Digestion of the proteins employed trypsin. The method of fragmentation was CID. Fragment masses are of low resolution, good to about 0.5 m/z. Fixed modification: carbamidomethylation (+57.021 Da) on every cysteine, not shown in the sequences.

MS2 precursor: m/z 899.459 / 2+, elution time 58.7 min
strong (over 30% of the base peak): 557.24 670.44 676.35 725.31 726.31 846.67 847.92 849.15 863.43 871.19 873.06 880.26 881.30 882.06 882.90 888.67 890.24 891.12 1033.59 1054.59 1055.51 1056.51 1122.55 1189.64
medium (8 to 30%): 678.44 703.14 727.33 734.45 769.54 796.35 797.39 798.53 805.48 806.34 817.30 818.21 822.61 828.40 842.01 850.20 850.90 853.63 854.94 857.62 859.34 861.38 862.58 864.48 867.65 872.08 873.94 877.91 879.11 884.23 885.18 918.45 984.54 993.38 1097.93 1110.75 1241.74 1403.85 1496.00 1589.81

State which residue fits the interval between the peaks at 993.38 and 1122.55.
They sit 129.17 apart, and that matches glutamate (E) (residue mass 129.04).

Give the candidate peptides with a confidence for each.
- HAADTLGVDLEPLYQR | very strong, 99%

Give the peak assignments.
676.35 [y5], 805.48 [y6], 890.24 [parent-H2O²⁺], 918.45 [y7], 993.38 [b10], 1033.59 [y8], 1122.55 [b11], 1189.64 [y10], 1403.85 [y12], 1589.81 [y14]